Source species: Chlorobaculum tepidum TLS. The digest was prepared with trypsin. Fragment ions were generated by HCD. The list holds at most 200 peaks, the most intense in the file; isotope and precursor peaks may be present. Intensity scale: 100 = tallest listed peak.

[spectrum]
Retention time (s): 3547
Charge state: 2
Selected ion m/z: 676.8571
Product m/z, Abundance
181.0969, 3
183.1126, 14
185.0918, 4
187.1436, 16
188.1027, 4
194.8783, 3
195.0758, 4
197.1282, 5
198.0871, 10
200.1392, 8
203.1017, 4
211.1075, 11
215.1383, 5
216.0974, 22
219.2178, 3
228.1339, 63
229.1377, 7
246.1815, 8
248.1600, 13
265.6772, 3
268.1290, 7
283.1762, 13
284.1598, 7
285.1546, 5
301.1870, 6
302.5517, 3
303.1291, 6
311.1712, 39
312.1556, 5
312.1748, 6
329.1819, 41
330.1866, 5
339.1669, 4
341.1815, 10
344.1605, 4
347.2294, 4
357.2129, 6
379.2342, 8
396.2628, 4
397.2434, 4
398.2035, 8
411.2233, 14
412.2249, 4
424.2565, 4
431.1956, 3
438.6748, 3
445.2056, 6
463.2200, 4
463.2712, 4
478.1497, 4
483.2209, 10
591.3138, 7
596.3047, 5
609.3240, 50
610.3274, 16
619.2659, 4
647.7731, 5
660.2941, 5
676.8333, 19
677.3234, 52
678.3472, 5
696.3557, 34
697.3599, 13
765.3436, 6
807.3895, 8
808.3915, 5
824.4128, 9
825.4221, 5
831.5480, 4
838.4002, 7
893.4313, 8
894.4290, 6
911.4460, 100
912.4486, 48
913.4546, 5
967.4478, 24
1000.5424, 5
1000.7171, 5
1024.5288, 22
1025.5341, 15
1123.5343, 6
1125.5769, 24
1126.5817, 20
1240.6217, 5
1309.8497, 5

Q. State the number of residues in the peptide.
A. 12 amino acid residues.

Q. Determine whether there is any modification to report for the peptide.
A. None.

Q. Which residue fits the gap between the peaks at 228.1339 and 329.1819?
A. Measured gap 101.0480 versus residue mass 101.0477: a match to threonine (T).

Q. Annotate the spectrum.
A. {"248.1600": "y2 +TK", "411.2233": "y3 +Y", "609.3240": "y5 +PT", "696.3557": "y6 +S", "824.4128": "y7 +Q", "911.4460": "y8 +S", "1024.5288": "y9 +I", "1125.5769": "y10 +T", "228.1339": "b2 +IN", "329.1819": "b3 +T", "591.3138": "y5-H2O", "807.3895": "y7-NH3", "893.4313": "y8-H2O", "211.1075": "b2-NH3", "311.1712": "b3-H2O", "312.1556": "b3-NH3", "424.2565": "b4-H2O", "200.1392": "a2", "301.1870": "a3", "185.0918": "internal SP", "187.1436": "internal TI-CO", "188.1027": "internal NT-CO", "197.1282": "internal TI-H2O", "198.0871": "internal NT-H2O", "215.1383": "internal TI", "216.0974": "internal NT", "303.1291": "internal SQS", "463.2200": "internal PTYT", "229.1377": "b2 isotope", "312.1748": "b3-H2O isotope", "330.1866": "b3 isotope", "412.2249": "y3 isotope", "610.3274": "y5 isotope", "697.3599": "y6 isotope", "808.3915": "y7-NH3 isotope", "825.4221": "y7 isotope", "894.4290": "y8-H2O isotope", "912.4486": "y8 isotope", "913.4546": "y8 2nd isotope", "1025.5341": "y9 isotope", "1126.5817": "y10 isotope"}

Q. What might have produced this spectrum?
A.
* INTISQSPTYTK	99%

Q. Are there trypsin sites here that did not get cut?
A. The peptide contains none.